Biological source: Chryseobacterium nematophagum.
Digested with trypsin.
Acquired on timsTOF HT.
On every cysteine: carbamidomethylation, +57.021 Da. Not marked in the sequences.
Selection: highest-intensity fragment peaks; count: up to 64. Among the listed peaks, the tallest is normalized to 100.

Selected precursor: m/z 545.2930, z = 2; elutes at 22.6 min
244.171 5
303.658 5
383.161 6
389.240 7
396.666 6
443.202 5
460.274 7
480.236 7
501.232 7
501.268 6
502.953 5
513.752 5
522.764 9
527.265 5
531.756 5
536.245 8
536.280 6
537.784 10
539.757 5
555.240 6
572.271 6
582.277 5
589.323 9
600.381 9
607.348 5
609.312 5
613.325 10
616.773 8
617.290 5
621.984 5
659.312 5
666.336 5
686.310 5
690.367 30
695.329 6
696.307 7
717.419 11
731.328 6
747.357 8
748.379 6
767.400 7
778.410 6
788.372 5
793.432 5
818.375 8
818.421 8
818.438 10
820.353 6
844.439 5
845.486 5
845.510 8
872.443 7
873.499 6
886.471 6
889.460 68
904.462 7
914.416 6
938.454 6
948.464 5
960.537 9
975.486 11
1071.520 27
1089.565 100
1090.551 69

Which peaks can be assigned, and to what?
- y3, 389.240
- y4, 460.274
- b5, 501.268
- parent-H2O++, 536.280
- y5, 589.323
- y6, 690.367
- y7, 818.421
- y8-NH3, 872.443
- y8, 889.460

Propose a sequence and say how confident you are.
TVAQTEALEK - 0.99

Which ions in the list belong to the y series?
y3, y4, y5, y6, y7 and y8.

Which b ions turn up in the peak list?
b5.

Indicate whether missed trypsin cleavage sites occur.
Zero.